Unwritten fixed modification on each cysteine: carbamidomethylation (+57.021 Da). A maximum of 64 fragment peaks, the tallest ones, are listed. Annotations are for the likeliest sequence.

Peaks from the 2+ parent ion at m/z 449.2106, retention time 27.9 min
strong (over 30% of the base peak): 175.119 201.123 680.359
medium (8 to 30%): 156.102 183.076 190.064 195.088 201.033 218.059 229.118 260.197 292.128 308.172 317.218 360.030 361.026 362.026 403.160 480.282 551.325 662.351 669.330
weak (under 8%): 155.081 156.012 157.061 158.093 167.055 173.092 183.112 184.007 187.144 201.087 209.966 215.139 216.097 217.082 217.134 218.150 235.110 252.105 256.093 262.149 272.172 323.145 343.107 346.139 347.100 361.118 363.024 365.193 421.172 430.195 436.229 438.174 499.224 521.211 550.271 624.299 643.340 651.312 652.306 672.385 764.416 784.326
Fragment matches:
190.06: a2
218.06: b2
260.20: y2
292.13: internal AYG
317.22: y3
343.11: internal CEA-H2O
347.10: b3
361.12: internal CEA
421.17: internal EAYG
480.28: y4
551.33: y5
662.35: y6-H2O
680.36: y6
Suggested sequence: GCEAYGLK (98%)
Modifications: only the fixed ones
Theoretical neutral mass: 896.4062 Da
Mass error: +0.5 ppm
Cleavages seen: 5 of 7
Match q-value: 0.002
Residues the ladder does not order: G1-C2, L7-K8

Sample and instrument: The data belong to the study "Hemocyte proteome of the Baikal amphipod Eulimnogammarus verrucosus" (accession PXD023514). Hemocyte protein extracted in Tris buffer with PMSF and protease inhibitors (with or without 0.2% SDS), TCA/acetone precipitation, trypsin digestion, ZipTip desalting, 120 min LC gradient on Q Exactive Orbitrap. Sample details: organism: Eulimnogammarus verrucosus; material: hemocytes. Digestion was done with trypsin. Measurements were performed with Q Exactive as the instrument.